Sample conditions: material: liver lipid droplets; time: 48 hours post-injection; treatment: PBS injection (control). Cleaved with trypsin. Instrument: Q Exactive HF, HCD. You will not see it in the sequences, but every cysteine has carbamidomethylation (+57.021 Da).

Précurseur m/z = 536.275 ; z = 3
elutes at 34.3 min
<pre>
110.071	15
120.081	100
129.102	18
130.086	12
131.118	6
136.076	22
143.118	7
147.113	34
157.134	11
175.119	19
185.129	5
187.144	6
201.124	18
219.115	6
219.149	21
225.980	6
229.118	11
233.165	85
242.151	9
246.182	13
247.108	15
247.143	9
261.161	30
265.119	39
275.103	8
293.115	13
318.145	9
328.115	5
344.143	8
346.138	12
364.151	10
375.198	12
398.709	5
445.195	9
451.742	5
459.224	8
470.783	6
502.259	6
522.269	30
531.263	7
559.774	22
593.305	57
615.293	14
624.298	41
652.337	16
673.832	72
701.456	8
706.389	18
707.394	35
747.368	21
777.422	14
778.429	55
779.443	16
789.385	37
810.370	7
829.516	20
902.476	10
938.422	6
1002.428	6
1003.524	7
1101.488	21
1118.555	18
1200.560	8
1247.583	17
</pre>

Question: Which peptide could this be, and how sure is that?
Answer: LFVEDTIHDQYVK, almost certain

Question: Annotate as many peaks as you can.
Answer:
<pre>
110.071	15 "immonium H"
120.081	100 "immonium F"
129.102	18 "y1-H2O"
130.086	12 "y1-NH3"
131.118	6 "unknown"
136.076	22 "immonium Y"
143.118	7 "unknown"
147.113	34 "y1"
157.134	11 "unknown"
175.119	19 "unknown"
185.129	5 "unknown"
187.144	6 "unknown"
201.124	18 "VE-CO internal"
219.115	6 "unknown"
219.149	21 "FV-CO internal"
225.980	6 "unknown"
229.118	11 "VE internal"
233.165	85 "a2"
242.151	9 "unknown"
246.182	13 "y2"
247.108	15 "unknown"
247.143	9 "FV internal"
261.161	30 "b2"
265.119	39 "unknown"
275.103	8 "unknown"
293.115	13 "unknown"
318.145	9 "unknown"
328.115	5 "unknown"
344.143	8 "VED internal"
346.138	12 "unknown"
364.151	10 "unknown"
375.198	12 "unknown"
398.709	5 "unknown"
445.195	9 "VEDT internal"
451.742	5 "y7^2"
459.224	8 "unknown"
470.783	6 "unknown"
502.259	6 "y8^2"
522.269	30 "unknown"
531.263	7 "unknown"
559.774	22 "y9^2"
593.305	57 "unknown"
615.293	14 "y10-H2O^2"
624.298	41 "y10^2"
652.337	16 "y5"
673.832	72 "y11^2"
701.456	8 "unknown"
706.389	18 "unknown"
707.394	35 "unknown"
747.368	21 "y12^2"
777.422	14 "unknown"
778.429	55 "unknown"
779.443	16 "unknown"
789.385	37 "y6"
810.370	7 "unknown"
829.516	20 "unknown"
902.476	10 "y7"
938.422	6 "unknown"
1002.428	6 "unknown"
1003.524	7 "y8"
1101.488	21 "unknown"
1118.555	18 "y9"
1200.560	8 "unknown"
1247.583	17 "y10"
</pre>
Looks chimeric with: EYALAFAER (2+, m/z 535.27): 175.12 (y1) | 293.12 (b2) | 364.15 (b3) | 375.20 (y3) | 522.27 (y4) | 593.31 (y5) | 706.39 (y6) | 777.42 (y7)